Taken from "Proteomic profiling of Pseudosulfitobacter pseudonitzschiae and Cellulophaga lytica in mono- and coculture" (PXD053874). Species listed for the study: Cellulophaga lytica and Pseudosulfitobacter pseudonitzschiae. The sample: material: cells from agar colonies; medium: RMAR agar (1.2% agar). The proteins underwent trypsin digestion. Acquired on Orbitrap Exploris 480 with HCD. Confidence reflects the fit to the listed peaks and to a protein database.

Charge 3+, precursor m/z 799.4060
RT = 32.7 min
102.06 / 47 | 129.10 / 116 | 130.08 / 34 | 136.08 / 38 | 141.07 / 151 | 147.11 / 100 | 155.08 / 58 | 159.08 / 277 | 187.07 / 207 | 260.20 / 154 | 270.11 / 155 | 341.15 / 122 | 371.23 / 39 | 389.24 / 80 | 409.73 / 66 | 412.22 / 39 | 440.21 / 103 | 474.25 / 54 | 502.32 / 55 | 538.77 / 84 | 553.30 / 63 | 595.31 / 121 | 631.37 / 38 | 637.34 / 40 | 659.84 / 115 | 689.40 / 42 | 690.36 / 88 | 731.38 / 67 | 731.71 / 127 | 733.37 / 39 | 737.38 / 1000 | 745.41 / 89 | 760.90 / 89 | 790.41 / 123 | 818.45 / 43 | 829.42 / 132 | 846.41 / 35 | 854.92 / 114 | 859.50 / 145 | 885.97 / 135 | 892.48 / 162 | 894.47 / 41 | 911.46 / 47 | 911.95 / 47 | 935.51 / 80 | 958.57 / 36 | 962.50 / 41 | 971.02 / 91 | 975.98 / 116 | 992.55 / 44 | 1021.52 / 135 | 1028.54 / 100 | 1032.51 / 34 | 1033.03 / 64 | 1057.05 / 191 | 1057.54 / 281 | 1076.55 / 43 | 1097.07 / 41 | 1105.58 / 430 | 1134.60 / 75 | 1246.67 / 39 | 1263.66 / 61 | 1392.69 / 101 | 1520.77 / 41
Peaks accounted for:
102.06,immonium E
129.10,y1-H2O
130.08,y1-NH3
147.11,y1
155.08,internal PG
159.08,a2
187.07,b2
260.20,y2
270.11,internal PGD
341.15,b4
371.23,y3-H2O
389.24,y3
440.21,internal PGDAV
502.32,y4
553.30,internal PGDAVL
631.37,y5
737.38,y19^3
745.41,y6
760.90,y12^2
829.42,y13^2
885.97,y14^2
892.48,y7
935.51,y15^2
971.02,y16^2
1021.52,y8
1028.54,y17^2
1057.05,y18^2
1105.58,y19^2
1134.60,y9
1263.66,y10
1392.69,y11
Proposed sequence: GEPGDAVLHKEELEFNEIELK
Confidence: very high, 99%
Next best: none
Modified residues: none
Elemental formula: C106H166N26O37
Precursor mass error: +2.3 ppm
Explained intensity: 65%
Backbone bonds with an ion: 19 of 20
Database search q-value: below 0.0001
Protein match: succinate dehydrogenase (Celly_1407, F0RHX0)
Location: 646-666
Protein's organism: Cellulophaga lytica
Observed mass: 2395.196 Da
Another precursor seems to contribute: FGM(+15.99)SSNVGLLINSSR (2+), giving y6 689.40, y8 859.50, y9 958.57, y12 1246.67